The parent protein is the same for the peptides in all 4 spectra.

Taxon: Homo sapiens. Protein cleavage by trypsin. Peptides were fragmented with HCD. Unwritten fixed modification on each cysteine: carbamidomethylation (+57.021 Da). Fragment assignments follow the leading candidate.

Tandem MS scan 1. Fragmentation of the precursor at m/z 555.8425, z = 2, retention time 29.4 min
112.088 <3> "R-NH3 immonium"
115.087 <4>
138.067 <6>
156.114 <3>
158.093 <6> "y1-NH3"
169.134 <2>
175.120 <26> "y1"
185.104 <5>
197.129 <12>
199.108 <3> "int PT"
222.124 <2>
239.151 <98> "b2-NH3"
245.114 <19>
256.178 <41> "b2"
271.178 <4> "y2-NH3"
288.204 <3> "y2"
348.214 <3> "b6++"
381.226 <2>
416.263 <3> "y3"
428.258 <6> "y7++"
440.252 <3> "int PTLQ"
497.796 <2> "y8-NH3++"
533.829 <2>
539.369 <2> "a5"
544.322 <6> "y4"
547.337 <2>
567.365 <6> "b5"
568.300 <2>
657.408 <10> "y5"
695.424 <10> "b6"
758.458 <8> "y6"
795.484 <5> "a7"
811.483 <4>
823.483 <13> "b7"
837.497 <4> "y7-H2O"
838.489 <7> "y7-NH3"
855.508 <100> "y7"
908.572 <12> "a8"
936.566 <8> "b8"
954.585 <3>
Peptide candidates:
1. VRPTLQQLR (confidence 99%)

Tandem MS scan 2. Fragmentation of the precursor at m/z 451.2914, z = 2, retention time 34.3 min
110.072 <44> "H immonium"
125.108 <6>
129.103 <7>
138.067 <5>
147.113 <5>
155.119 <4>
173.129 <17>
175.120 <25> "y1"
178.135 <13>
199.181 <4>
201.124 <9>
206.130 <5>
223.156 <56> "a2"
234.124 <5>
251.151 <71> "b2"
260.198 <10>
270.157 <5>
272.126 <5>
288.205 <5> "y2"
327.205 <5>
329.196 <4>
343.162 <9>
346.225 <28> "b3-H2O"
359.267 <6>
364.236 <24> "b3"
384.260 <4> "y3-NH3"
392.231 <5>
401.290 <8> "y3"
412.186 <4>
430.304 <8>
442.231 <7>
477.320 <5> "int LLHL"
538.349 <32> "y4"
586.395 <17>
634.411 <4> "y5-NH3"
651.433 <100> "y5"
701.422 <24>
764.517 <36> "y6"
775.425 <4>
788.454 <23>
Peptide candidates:
1. HLLHLLR (confidence 99%)

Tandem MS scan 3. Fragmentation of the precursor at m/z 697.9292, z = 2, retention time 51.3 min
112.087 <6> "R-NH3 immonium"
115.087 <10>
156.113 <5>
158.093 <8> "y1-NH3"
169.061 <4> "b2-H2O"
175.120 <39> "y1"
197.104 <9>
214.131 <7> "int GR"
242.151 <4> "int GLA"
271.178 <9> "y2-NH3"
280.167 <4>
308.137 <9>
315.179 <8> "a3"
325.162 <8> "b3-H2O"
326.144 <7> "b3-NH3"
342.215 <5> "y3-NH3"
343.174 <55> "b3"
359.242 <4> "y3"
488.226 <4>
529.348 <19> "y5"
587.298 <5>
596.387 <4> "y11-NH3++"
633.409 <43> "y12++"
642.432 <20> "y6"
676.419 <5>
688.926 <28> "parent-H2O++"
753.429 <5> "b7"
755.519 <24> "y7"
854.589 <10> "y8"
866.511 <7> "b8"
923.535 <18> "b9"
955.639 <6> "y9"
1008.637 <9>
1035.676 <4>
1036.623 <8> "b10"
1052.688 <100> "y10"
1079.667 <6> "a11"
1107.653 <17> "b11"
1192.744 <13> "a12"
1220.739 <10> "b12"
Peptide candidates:
1. EGRPTVILGLALR (confidence 99%)

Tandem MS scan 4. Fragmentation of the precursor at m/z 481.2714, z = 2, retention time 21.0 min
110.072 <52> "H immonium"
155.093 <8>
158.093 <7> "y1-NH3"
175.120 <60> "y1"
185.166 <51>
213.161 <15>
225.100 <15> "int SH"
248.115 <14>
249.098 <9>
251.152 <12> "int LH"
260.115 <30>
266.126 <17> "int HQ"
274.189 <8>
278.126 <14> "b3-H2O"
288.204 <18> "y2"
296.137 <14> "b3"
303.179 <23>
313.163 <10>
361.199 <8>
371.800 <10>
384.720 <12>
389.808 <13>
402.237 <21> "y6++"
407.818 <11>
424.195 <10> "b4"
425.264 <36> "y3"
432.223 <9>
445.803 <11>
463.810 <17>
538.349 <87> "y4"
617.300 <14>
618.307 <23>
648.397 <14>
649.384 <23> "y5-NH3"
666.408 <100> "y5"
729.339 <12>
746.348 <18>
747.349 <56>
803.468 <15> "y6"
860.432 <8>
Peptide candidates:
1. ASHQLHLR (confidence 99%)

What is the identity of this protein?
FERM domain-containing protein 1 (FRMD1, Q8N878).

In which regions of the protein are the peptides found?
EGRPTVILGLALR (272-284), HLLHLLR (319-325), ASHQLHLR (326-333), VRPTLQQLR (334-342).

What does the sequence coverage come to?
Residues covered: 37; residues in the protein: 549; coverage: 7%.